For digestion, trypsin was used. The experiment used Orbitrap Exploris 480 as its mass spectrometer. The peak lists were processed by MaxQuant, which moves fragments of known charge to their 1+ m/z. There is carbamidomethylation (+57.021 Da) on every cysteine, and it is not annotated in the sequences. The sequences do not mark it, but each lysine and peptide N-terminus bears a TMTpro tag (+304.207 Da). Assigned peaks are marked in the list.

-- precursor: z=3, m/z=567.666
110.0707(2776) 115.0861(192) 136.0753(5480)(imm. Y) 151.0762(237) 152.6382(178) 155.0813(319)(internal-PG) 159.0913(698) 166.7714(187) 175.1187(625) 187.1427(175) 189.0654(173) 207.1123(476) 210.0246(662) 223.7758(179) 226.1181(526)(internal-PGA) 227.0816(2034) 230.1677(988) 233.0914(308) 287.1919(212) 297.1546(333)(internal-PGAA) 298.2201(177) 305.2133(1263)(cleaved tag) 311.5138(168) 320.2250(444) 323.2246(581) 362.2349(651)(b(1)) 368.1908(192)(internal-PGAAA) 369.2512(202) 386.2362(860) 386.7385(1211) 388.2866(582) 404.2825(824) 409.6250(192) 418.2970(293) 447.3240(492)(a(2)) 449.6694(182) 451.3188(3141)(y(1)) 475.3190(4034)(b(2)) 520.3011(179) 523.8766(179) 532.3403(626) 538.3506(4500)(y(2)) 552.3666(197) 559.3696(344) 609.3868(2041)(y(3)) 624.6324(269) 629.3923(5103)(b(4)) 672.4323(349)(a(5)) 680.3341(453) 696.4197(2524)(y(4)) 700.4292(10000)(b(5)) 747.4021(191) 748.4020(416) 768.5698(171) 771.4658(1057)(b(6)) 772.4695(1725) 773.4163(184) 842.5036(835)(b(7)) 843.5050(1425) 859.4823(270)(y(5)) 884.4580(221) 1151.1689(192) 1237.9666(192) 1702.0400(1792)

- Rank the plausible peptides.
  GLPGAAAYSASK
Estimated confidence: 99%
Alternatives: none in contention